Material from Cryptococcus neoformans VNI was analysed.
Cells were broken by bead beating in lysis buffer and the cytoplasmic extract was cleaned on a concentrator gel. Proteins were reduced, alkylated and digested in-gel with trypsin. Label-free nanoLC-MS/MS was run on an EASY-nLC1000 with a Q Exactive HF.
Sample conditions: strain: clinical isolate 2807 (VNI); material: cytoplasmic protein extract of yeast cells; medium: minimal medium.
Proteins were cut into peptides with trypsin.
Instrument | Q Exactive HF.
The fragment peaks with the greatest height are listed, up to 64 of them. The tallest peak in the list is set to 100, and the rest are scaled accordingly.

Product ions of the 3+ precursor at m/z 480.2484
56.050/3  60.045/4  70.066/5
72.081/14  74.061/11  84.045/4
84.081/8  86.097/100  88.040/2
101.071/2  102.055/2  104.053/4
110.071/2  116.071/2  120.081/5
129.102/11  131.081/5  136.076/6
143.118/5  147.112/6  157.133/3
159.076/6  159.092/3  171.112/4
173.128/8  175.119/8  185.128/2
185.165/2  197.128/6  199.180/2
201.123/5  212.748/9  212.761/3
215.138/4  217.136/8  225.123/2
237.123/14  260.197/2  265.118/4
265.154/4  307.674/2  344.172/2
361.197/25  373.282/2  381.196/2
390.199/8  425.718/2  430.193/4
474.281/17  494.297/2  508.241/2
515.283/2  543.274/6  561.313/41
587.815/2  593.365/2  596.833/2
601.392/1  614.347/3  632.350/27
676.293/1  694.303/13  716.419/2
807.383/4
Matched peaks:
- 175.119: y_1 +R
- 361.197: y_2 +W
- 474.281: y_3 +L
- 561.313: y_4 +S
- 632.350: y_5 +A
- 587.815: y_10++
- 265.118: b_2 +TY
- 508.241: b_4 +KD
- 694.303: b_6 +EG
- 807.383: b_7 +L
- 344.172: y_2-NH3
- 307.674: y_5-H2O++
- 676.293: b_6-H2O
- 74.061: a_1
- 237.123: a_2
- 131.081: internal AS-CO
- 143.118: internal GL-CO
- 157.133: internal LA-CO
- 159.076: internal AS
- 171.112: internal GL
- 173.128: internal SL-CO
- 185.128: internal LA
- 201.123: internal SL
- 430.193: internal KDEG
- 60.045: immonium S
- 84.045: immonium E-H2O
- 84.081: immonium K-NH3
- 86.097: immonium L/I
- 88.040: immonium D
- 102.055: immonium E
- 136.076: immonium Y
- 159.092: immonium W
Top candidate: TYKDEGLASLWR, probability 99%
Elemental formula: C65H99N17O20 | Mass error: -1.3 ppm | Share of listed intensity explained: 72% | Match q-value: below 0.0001 | From protein: ADP/ATP translocase (CNAG_06101, J9VY34) | Taxon: Cryptococcus neoformans | Observed mass: 1437.723 Da | Residues the ladder does not order: T1-Y2, K3-D4, E5-G6